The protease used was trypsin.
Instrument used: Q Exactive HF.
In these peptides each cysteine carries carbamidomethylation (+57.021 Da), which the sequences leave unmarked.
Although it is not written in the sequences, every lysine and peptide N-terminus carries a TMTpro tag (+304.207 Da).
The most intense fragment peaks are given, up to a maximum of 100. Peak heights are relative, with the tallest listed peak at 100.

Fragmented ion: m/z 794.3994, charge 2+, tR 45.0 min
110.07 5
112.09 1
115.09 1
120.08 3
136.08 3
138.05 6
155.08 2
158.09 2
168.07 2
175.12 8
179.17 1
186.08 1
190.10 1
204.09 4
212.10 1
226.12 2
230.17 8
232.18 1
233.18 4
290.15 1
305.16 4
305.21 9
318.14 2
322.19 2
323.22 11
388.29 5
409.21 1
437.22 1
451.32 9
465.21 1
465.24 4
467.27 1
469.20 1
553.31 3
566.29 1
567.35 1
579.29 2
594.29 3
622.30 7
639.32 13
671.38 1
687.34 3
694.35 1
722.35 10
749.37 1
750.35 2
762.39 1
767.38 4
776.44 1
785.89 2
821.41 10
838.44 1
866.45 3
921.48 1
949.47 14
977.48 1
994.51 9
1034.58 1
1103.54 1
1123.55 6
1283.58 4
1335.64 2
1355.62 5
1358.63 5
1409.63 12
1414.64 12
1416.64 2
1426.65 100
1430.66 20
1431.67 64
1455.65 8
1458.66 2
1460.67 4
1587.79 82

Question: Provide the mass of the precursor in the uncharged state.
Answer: It comes to 1586.784 Da, via (m/z − 1.00728) × 2.

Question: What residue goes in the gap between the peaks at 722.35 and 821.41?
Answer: Spacing 99.06 -> valine (V), residue mass 99.07.

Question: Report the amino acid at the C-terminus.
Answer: Arginine [R].

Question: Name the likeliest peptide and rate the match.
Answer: CEQVQPGYFR
Certainty: 99%

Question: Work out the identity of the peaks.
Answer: 112.09 (immonium R-17), 120.08 (immonium F), 136.08 (immonium Y), 158.09 (y1-17), 175.12 (y1), 305.16 (y2-17), 305.21 (intact tag), 318.14 (int PGY), 322.19 (y2), 465.21 (int PGYF), 465.24 (b1), 566.29 (a2), 594.29 (b2), 622.30 (y5-17), 639.32 (y5), 694.35 (a3), 722.35 (b3), 750.35 (y6-17), 767.38 (y6), 785.89 (precursor-17(2+)), 821.41 (b4), 866.45 (y7), 921.48 (a5), 949.47 (b5), 977.48 (y8-17), 994.51 (y8), 1103.54 (b7), 1123.55 (y9), 1587.79 (precursor)

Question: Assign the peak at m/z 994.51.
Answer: m/z 994.51 corresponds to y8, i.e. the last 8 residues (QVQPGYFR), charge 1+.

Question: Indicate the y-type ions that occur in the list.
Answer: y1, y2, y5, y6, y7, y8 and y9.